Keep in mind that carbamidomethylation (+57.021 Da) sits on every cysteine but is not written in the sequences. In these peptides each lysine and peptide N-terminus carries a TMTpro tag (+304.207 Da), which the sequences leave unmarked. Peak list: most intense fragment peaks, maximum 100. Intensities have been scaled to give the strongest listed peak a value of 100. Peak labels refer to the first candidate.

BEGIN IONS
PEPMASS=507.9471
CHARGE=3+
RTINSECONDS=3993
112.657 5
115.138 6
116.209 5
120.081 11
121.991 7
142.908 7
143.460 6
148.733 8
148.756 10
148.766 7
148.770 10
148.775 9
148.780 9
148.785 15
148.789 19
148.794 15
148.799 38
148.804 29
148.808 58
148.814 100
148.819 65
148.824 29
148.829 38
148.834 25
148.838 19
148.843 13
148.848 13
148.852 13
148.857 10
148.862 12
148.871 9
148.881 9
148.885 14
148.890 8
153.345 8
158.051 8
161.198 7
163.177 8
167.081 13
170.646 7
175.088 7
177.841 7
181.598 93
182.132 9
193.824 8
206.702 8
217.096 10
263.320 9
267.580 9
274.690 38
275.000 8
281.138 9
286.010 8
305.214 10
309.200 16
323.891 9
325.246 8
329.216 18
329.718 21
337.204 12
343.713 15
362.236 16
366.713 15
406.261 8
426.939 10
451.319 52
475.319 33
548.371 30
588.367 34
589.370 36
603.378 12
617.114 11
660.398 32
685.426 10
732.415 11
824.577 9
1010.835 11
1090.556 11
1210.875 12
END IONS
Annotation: y1+ at 451.319 | y2+ at 548.371 | y2++ at 274.690 | b1+ at 362.236 | b2+ at 475.319 | b3+ at 603.378 | b4+ at 660.398 | y3-H3PO4++ at 309.200 | immonium F at 120.081 | intact tag at 305.214
Matches:
- GLQGFS[Phospho]PK	99%
Modified residues: phosphorylation on S6 | Calculated mass: 1520.8249 Da | Precursor mass error: -3.6 ppm | Matched intensity: 18% | Cleavages seen: 6 of 7 | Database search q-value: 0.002 | From protein: Kinesin-like protein KIF15 (Kif15, Q6P9L6) | Taxon: Mus musculus | Observed mass: 1520.819 Da | Stretches of unproven order: F5-S6

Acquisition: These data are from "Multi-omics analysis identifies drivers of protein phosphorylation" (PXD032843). Sample organism: Mus musculus. Sample details: strain: Collaborative Cross strains (mixed in multiplex); material: heart; treatment: fasted 6 hours; extract: Fe-NTA phosphopeptide enrichment; multiplexed samples: male and female mice of 58 Collaborative Cross strains plus pooled reference. Digestion enzyme: trypsin. The fragmentation method was HCD.